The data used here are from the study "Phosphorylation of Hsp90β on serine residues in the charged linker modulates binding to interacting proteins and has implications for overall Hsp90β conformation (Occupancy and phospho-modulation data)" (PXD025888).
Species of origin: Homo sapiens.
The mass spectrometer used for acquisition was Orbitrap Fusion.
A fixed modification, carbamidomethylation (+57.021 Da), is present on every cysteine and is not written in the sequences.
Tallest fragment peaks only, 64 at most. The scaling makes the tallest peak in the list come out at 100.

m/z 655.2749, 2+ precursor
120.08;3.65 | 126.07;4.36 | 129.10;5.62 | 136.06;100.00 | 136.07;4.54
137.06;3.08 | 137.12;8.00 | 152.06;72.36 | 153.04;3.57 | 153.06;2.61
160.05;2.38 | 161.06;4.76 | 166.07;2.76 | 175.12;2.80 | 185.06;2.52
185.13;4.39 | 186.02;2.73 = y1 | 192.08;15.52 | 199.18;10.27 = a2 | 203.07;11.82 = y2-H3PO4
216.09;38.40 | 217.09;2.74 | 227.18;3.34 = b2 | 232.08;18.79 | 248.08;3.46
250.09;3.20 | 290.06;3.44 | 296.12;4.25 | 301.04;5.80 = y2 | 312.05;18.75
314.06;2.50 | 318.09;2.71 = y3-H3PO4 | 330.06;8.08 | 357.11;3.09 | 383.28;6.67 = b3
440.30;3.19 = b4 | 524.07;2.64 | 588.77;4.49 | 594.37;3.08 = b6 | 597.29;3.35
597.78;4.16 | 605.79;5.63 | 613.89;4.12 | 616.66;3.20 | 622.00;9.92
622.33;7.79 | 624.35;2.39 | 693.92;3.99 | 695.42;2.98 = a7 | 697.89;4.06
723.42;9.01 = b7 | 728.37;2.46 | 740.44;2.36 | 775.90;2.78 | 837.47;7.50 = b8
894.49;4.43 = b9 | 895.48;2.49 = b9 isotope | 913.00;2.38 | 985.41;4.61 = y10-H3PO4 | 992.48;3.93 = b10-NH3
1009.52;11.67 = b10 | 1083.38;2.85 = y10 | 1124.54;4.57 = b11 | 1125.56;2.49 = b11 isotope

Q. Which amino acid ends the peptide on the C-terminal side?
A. Serine, symbol S.

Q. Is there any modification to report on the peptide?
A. Yes. Mods: phosphorylation on S12.

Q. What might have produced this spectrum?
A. LIRGPGENGDDS(ph) (near certain)

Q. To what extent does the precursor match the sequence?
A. The calculated m/z equals 655.2746; accordingly, the error equals +0.4 ppm.

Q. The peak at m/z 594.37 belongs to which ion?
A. m/z 594.37 = b6; the first 6 residues (LIRGPG), charge 1+.

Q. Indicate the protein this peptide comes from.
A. Twinfilin-2 (TWF2, Q6IBS0), residues 338 to 349.